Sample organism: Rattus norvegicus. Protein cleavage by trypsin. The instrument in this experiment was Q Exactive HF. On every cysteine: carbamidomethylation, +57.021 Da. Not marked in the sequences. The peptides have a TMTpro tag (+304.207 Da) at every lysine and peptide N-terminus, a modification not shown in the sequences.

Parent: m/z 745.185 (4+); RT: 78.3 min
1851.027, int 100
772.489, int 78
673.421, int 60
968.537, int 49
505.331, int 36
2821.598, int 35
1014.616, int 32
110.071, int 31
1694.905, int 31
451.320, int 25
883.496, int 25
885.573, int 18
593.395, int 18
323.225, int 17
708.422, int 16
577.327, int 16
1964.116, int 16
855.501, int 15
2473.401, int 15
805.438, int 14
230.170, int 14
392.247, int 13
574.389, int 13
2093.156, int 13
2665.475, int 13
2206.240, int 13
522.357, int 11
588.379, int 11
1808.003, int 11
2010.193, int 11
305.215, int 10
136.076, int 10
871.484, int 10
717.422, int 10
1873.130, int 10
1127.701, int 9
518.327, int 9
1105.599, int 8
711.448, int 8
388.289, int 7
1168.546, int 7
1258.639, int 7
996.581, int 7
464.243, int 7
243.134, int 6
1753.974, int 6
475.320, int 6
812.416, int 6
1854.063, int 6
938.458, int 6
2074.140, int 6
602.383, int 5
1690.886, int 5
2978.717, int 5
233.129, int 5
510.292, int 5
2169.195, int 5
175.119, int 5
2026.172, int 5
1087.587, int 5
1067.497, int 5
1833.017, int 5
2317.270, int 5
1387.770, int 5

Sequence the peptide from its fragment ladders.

Charge 4+ and m/z 745.185 put the neutral mass of the precursor at 2976.711 Da.

y series, C-terminal end first, starting from the mass of water plus a proton (19.018):
y1 451.320: +432.302 = K(+304.21)
y2 522.357: +71.037 = A
y3 593.395: +71.038 = A
y4 708.422: +115.027 = D
y5 871.484: +163.062 = Y
y6 968.537: +97.053 = P
y7 1105.599: +137.062 = H
y(n) 1753.974: +648.375 = a gap of unknown composition
y(n) 1851.027: +97.053 = P
y(n) 1964.116: +113.089 = L/I
y(n) 2093.156: +129.040 = E
y(n) 2206.240: +113.084 = L/I
y(n) 2473.401: +267.161 = a gap of unknown composition
From the end of the y ladder to the whole peptide (MH+): 504.32 = a gap that could be L/I + S, or T + V, after taking off the terminal +304.21

Starting from a proton (1.007), the b series reads from the N-terminus:
b1 392.247: +391.240 = S with the terminal +304.21
b2 505.331: +113.084 = L/I
b3 602.383: +97.052 = P
b4 673.421: +71.038 = A
b5 772.489: +99.068 = V
b6 885.573: +113.084 = L/I
b7 1014.616: +129.043 = E
b8 1127.701: +113.085 = L/I
b(n) 1873.130: +745.429 = a gap of unknown composition
b(n) 2010.193: +137.063 = H

Partial sequence: SLPAVLELP[648.375]HPYDAAK. Mass does not tell L from I, so L stands for either.

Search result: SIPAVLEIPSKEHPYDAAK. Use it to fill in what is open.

648.375 = SK[+304.2071]E (calculated 648.377)
Whole peptide: calculated 2976.711 Da, measured 2976.711.

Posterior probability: 0.99
Ion assignments: y(11) (1851.027); b(5) (772.489); b(4) (673.421); y(6) (968.537); b(2) (505.331); b(7) (1014.616); immonium H (110.071); y(1) (451.320); int(PSKEH) (883.496); b(6) (885.573); y(3) (593.395); y(4) (708.422); y(12) (1964.116); y(17) (2473.401); b(1) (392.247); a(3) (574.389); y(13) (2093.156); y(14) (2206.240); y(2) (522.357); b(13) (2010.193); cleaved tag (305.215); immonium Y (136.076); y(5) (871.484); b(12) (1873.130); b(8) (1127.701); y(7) (1105.599); int(LE) (243.134); y(10) (1753.974); b(3) (602.383); int(PAVLE) (510.292); y(7)-H2O (1087.587); y(11)-H2O (1833.017)